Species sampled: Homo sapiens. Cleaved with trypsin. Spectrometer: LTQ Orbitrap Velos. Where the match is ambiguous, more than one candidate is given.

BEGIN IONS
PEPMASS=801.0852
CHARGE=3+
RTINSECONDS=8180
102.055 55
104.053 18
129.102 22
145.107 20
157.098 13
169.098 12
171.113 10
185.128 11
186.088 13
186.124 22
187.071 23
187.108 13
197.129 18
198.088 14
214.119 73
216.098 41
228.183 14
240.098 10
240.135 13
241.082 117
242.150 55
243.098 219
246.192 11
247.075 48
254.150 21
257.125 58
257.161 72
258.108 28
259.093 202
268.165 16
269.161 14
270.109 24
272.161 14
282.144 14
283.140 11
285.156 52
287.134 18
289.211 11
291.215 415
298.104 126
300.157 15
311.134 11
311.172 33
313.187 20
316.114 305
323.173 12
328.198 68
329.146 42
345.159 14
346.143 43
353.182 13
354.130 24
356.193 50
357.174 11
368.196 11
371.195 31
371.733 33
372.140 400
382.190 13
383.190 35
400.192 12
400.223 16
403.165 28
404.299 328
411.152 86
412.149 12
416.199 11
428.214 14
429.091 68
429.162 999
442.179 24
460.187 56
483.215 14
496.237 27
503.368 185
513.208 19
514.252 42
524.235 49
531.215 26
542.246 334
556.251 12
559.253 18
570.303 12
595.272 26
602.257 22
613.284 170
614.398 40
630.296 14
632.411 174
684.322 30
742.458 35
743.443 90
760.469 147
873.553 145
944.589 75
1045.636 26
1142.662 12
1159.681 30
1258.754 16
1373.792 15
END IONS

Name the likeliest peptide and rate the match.
(ac)-AEEGIAAGGVMDVNTALQEVLK(itraq4)
Chance of being right: 0.99
Lower-ranked matches: none in contention

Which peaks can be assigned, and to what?
102.055 [Imm-E]; 104.053 [Imm-M]; 129.102 [internal GV-CO]; 157.098 [internal GV]; 171.113 [internal GI]; 185.128 [internal IA]; 186.088 [internal AGG]; 186.124 [internal VN-CO]; 187.071 [internal EG]; 198.088 [internal NT-H2O]; 214.119 [internal VN]; 216.098 [internal NT]; 240.098 [internal QE-H2O]; 241.082 [internal EE-H2O]; 242.150 [internal LQ]; 243.098 [b_2]; 247.075 [internal MD]; 257.125 [internal AAGG]; 258.108 [internal QE]; 259.093 [internal EE]; 282.144 [internal EGI-H2O]; 285.156 [internal AGGV]; 287.134 [internal NTA]; 291.215 [y_1]; 298.104 [internal EEG-H2O]; 300.157 [internal EGI]; 313.187 [internal ALQ]; 316.114 [internal EEG]; 329.146 [internal DVN]; 345.159 [internal GGVM]; 346.143 [internal VMD]; 353.182 [internal LQE-H2O]; 354.130 [b_3-H2O]; 357.174 [internal QEV]; 371.195 [internal LQE]; 371.733 [y_5-H2O²⁺]; 372.140 [b_3]; 403.165 [internal GVMD]; 404.299 [y_2]; 411.152 [b_4-H2O]; 429.162 [b_4]; 460.187 [internal MDVN]; 503.368 [y_3]; 514.252 [a_5]; 524.235 [b_5-H2O]; 542.246 [b_5]; 595.272 [b_6-H2O]; 613.284 [b_6]; 614.398 [y_4-H2O]; 632.411 [y_4]; 684.322 [b_7]; 742.458 [y_5-H2O]; 743.443 [y_5-NH3]; 760.469 [y_5]; 873.553 [y_6]; 944.589 [y_7]; 1045.636 [y_8]; 1142.662 [y_9-NH3]; 1159.681 [y_9]; 1258.754 [y_10]

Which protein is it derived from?
Small ribosomal subunit protein eS12 (RPS12, P25398), residues 2 to 23.

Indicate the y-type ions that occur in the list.
y1, y2, y3, y4, y5, y6, y7, y8, y9 and y10.

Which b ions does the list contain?
b2, b3, b4, b5, b6 and b7.